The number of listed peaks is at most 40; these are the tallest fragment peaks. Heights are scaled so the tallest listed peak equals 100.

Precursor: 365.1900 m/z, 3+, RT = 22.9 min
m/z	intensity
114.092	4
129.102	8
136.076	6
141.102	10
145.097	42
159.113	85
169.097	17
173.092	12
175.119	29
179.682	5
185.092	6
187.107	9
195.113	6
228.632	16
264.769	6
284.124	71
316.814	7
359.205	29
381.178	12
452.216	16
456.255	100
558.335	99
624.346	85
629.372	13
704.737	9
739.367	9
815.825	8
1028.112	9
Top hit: SVPADPAPPSR (0.90)
Mods: none
Chemical formula: C47H76N14O16
Calculated monoisotopic mass: 1092.5564 Da
Error: -7.5 ppm
Backbone bonds with an ion: 6 of 10
Source protein: Protein phosphatase Slingshot homolog 1 (SSH1, Q8WYL5)
Protein positions: 834-844
Taxon: Homo sapiens
Observed mass: 1092.548 Da
Annotated peaks:
114.092	4	unassigned
129.102	8	unassigned
136.076	6	unassigned
141.102	10	unassigned
145.097	42	unassigned
159.113	85	a2
169.097	17	b2-H2O
173.092	12	unassigned
175.119	29	y1
179.682	5	unassigned
185.092	6	internal-PS
187.107	9	b2
195.113	6	internal-PP
228.632	16	y4++
264.769	6	unassigned
284.124	71	internal-PAD
316.814	7	unassigned
359.205	29	y3
381.178	12	internal-PADP
452.216	16	b5-H2O
456.255	100	y4
558.335	99	unassigned
624.346	85	y6
629.372	13	unassigned
704.737	9	unassigned
739.367	9	y7
815.825	8	unassigned
1028.112	9	unassigned

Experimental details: The sample under study is from Homo sapiens. Proteins were subjected to digestion with trypsin. Dissociation method: HCD.